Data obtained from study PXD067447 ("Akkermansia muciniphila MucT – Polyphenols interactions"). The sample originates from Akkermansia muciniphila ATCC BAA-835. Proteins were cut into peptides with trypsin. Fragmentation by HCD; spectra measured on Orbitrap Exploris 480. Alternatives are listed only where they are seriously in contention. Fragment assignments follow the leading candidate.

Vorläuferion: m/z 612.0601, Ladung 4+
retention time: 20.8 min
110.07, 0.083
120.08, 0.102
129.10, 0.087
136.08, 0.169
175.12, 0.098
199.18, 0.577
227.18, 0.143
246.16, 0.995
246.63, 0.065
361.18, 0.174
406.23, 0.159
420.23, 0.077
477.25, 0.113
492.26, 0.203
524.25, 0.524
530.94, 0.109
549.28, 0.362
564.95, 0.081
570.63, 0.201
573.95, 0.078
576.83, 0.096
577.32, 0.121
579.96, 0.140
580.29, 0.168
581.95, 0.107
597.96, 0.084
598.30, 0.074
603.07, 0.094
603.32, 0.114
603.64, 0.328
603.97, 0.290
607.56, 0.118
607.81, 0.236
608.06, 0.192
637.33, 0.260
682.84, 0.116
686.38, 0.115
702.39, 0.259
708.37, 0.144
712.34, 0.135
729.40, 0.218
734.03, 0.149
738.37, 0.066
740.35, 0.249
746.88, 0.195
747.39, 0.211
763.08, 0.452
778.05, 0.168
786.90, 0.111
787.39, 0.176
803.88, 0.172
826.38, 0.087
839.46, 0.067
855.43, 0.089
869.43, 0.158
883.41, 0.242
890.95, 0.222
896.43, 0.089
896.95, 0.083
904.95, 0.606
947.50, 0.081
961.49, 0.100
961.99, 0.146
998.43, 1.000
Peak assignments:
ion	m/z
y1+	175.12
y2+	246.16
y3+	361.18
y4+	524.25
y5+	637.33
y6+	708.37
y7+	855.43
y11++	682.84
y12++	746.88
y13++	803.88
y14+++	581.95
y18+++	740.35
y19+++	778.05
b2+	227.18
b6+	702.39
b7+	839.46
b7++	420.23
b8++	477.25
b13+++	530.94
b14++	869.43
b14+++	579.96
b15++	904.95
b15+++	603.64
b16++	961.49
b18+++	734.03
b13-H2O++	786.90
b13-NH3++	787.39
b15-NH3++	896.43
a2+	199.18
prec-H2O++++	607.56
prec-NH3++++	607.81
imm(H)	110.07
imm(F)	120.08
imm(Y)	136.08
b14+++ iso1	580.29
prec-NH3++++ iso1	608.06
y12++ iso1	747.39
b16++ iso1	961.99
Sequence: LIFRGDHNQHRESFAIYDAR
ID confidence: very high
Modifications: none
Molecular formula: C108H161N35O31
Error: +0.6 ppm
Explained intensity: 62%
Bond coverage: 13 of 19
Protein match: Ribonuclease G (Amuc_0541, B2UP09)
Order not fixed by the main ion series: F3-D6, H10-S13
Probably co-isolated: LIDGNYPNYR, charge 2, m/z 612.80; its peaks: y4+ 549.28, y5+ 712.34, y6+ 826.38, y7+ 883.41, y8+ 998.43